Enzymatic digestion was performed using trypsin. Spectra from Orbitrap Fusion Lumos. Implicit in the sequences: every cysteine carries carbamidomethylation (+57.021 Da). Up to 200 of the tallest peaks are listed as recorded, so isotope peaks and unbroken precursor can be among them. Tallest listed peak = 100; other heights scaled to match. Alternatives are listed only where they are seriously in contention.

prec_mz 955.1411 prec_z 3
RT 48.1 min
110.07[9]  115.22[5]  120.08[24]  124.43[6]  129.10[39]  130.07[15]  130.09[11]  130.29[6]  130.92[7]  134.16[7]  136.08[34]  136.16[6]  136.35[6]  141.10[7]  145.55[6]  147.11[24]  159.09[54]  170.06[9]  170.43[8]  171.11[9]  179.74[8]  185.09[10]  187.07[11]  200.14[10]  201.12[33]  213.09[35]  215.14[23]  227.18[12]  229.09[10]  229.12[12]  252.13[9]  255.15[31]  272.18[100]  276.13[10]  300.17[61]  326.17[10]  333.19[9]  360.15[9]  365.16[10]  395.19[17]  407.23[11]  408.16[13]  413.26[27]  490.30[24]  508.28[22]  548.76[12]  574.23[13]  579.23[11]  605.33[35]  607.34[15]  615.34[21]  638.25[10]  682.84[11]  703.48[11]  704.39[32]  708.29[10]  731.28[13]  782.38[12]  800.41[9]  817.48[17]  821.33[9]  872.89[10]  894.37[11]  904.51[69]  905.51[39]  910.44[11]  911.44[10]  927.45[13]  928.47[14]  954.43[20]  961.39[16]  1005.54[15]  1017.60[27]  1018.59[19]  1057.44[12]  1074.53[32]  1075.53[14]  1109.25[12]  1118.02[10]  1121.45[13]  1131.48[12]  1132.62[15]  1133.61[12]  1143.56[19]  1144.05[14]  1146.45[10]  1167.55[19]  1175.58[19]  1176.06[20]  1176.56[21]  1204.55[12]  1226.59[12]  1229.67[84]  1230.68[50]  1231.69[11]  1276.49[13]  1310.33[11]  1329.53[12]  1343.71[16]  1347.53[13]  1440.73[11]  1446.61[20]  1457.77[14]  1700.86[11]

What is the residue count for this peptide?
Residues: 26.

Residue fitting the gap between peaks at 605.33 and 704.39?
The residue matching the gap of 99.06 is valine (V), residue mass 99.07.

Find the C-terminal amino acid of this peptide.
Lysine (K).

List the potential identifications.
- WLLTPYM(ox)GNAGWNNPDISLVDASGKK 0.99

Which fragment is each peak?
y1+: 147.11
y5+: 490.30
y6+: 605.33
y7+: 704.39
y8+: 817.48
y9+: 904.51
y10+: 1017.60
y11+: 1132.62
y12+: 1229.67
y12++: 615.34
y13+: 1343.71
y14+: 1457.77
y16+: 1700.86
b2+: 300.17
b3+: 413.26
y1-H2O+: 129.10
y1-NH3+: 130.09
y14-NH3+: 1440.73
y21-H2O++: 1118.02
a2+: 272.18
int PD-CO: 185.09
int DA: 187.07
int IS: 201.12
int PD: 213.09
int LT: 215.14
int LL: 227.18
int NN: 229.09
int DI: 229.12
int PDI: 326.17
int PYM(ox): 408.16
int PYM(ox)GN: 579.23
immonium Y: 136.08
immonium W: 159.09
y9+ 13C: 905.51
y10+ 13C: 1018.59
y12+ 13C: 1230.68
y12+ 13C2: 1231.69

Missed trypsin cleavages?
The chain stayed uncut after K25, which makes 1.

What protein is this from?
Tricorn protease homolog (CUB97_03705, A0A2M8M8C2), residues 465 to 490 (other genes whose proteins hold it: 10).

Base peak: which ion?
What appears at m/z 272.18 is a2+, namely the first 2 residues (WL), charge 1+, minus CO.

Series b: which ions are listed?
b2 and b3.